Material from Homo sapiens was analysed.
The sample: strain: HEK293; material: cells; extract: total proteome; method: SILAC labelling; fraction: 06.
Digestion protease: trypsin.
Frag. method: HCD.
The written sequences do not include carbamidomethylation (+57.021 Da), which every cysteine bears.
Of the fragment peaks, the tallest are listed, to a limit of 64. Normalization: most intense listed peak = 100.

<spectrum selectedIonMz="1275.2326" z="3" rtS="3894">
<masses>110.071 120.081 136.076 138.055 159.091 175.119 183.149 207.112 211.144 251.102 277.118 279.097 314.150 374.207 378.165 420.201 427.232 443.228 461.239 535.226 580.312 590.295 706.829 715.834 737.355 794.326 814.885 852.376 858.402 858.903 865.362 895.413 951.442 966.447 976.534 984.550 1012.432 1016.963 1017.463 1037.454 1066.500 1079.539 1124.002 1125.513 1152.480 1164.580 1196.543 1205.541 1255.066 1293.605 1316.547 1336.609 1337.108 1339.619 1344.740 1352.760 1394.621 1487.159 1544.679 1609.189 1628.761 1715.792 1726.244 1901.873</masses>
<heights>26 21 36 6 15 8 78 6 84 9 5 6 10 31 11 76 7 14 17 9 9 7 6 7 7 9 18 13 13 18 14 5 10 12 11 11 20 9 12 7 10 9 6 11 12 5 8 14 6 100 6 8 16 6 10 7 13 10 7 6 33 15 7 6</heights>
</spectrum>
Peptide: PLYSFEDNADYVYDVMWSPTHPALFACVDGMGR
Confidence: very high
Mods: only the fixed ones | Chemical formula: C173H243N41O52S3 | Calculated monoisotopic mass: 3822.6793 Da | Explained intensity: 84% | Backbone bonds with an ion: 25 of 32 | Source protein: Cytoplasmic dynein 1 intermediate chain 2 (DYNC1I2, Q13409) | Residues: 516-548
Fragment matches: 110.071 [imm. H] | 120.081 [imm. F] | 136.076 [imm. Y] | 159.091 [imm. W] | 175.119 [y1] | 183.149 [a2] | 211.144 [b2] | 251.102 [internal YS] | 277.118 [internal FE] | 279.097 [internal DY] | 374.207 [b3] | 378.165 [internal DYV] | 420.201 [y4] | 443.228 [b4-H2O] | 461.239 [b4] | 535.226 [y5] | 590.295 [b5-H2O] | 706.829 [y13-H2O²⁺] | 715.834 [y13²⁺] | 737.355 [b6] | 794.326 [y7] | 814.885 [y15²⁺] | 852.376 [b7] | 858.402 [y16²⁺] | 858.903 [y16²⁺ 13C] | 865.362 [y8] | 951.442 [y17²⁺] | 1012.432 [y9] | 1016.963 [y18²⁺] | 1017.463 [y18²⁺ 13C] | 1037.454 [b9] | 1066.500 [y19²⁺] | 1124.002 [y20²⁺] | 1125.513 [y10] | 1152.480 [b10] | 1196.543 [y11] | 1205.541 [y21²⁺] | 1255.066 [y22²⁺] | 1293.605 [y12] | 1336.609 [y23²⁺] | 1337.108 [y23²⁺ 13C] | 1628.761 [y15] | 1715.792 [y16] | 1901.873 [y17]